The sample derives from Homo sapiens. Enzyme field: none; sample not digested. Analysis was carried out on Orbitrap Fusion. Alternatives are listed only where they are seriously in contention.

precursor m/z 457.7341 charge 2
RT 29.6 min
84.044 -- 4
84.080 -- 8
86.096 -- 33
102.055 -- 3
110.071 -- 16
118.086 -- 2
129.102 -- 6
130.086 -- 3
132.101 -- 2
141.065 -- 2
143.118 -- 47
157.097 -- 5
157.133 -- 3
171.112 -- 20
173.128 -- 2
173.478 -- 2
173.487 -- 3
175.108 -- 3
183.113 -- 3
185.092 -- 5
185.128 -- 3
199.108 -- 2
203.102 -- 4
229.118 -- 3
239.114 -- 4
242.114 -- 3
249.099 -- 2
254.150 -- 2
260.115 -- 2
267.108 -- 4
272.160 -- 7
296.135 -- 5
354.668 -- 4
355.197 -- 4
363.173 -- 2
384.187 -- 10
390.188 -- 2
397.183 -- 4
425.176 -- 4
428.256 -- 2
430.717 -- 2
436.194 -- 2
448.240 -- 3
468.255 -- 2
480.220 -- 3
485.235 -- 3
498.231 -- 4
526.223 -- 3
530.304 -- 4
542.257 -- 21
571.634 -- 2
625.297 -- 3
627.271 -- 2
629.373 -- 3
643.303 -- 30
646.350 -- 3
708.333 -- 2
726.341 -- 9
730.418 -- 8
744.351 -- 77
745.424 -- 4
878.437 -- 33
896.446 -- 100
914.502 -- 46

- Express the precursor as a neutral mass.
  Result 913.454 Da; calc: (m/z − 1.00728) × 2.

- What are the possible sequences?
  GLTTGTHEV (very high, 99%)

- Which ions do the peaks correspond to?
  immonium E-H2O 84.044
immonium L/I 86.096
immonium E 102.055
immonium H 110.071
y1 118.086
a2 143.118
b2 171.112
int. TT-CO 175.108
int. TT-H2O 185.092
int. TT 203.102
y2-H2O 229.118
int. TH 239.114
int. HE-H2O 249.099
b3-H2O 254.150
int. HE 267.108
b3 272.160
int. GTH 296.135
b4-H2O 355.197
y3 384.187
b8-H2O++ 390.188
int. TGTH 397.183
int. GTHE 425.176
y4 485.235
y5 542.257
y6-H2O 625.297
y6 643.303
y7-H2O 726.341
y7 744.351